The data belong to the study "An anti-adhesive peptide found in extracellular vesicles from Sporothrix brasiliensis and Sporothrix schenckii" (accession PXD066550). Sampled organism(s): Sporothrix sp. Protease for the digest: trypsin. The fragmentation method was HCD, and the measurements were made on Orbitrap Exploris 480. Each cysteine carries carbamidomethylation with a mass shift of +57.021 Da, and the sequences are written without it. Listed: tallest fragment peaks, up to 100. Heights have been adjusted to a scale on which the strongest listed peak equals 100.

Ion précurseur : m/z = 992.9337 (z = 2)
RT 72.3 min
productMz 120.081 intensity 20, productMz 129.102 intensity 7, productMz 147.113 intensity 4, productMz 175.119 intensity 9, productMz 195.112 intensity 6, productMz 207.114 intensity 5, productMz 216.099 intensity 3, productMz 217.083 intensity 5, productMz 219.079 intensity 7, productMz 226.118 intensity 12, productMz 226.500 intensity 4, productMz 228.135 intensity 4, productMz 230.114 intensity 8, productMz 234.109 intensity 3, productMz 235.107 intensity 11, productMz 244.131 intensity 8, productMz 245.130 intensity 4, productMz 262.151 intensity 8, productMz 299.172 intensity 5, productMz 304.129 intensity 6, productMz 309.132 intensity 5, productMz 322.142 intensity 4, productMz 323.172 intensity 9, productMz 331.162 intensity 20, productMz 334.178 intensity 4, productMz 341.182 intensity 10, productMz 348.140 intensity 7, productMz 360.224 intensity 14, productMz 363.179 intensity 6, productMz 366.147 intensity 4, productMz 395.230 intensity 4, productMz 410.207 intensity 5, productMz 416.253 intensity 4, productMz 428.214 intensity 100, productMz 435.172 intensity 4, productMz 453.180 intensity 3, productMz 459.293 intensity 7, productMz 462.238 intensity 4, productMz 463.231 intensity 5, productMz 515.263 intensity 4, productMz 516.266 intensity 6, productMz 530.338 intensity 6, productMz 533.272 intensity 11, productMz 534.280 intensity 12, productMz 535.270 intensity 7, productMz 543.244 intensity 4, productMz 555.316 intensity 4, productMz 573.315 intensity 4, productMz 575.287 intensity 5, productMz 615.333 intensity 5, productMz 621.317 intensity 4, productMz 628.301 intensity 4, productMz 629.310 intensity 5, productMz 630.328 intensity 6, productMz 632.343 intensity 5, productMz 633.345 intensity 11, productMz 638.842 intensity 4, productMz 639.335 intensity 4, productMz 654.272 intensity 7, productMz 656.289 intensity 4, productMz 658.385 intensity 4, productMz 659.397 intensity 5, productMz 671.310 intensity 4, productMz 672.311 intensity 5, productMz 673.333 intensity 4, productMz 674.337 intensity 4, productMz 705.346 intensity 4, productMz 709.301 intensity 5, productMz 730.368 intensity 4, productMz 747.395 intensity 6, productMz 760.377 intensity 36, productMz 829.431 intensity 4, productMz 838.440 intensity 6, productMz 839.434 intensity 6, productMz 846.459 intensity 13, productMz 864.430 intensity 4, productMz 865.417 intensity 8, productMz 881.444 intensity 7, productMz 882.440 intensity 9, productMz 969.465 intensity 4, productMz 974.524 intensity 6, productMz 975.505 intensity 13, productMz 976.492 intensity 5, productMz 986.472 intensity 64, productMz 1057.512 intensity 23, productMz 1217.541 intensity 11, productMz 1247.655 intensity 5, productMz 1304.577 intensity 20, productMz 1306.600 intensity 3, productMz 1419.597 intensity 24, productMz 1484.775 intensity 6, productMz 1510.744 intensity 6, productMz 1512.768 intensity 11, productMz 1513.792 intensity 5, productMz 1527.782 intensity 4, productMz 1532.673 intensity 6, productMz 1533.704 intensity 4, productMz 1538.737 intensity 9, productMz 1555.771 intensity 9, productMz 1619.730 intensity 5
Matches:
#1 MSFSLDSCAPEPQCISR	0.99
Modifications: only the fixed ones; Precursor mass error: +2.0 ppm; Intensity explained: 31%; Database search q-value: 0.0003; Source protein: Crh-like protein (UTR2, A0ABP0D1X2); Precursor neutral mass: 1983.853 Da; Order taken from the database: M1-S2, P10-E11, P12-Q13, C14-I15
Interpreted peaks:
Imm-F: 120.081
y1: 175.119
b2: 219.079
y2: 262.151
internal-SFS-H2O: 304.129
internal-SFS: 322.142
b3-H2O: 348.140
b3: 366.147
b4-H2O: 435.172
b4: 453.180
y4: 535.270
y6: 760.377
y8: 986.472
y9: 1057.512
y10: 1217.541
y11: 1304.577
y12: 1419.597
y13: 1532.673
y14: 1619.730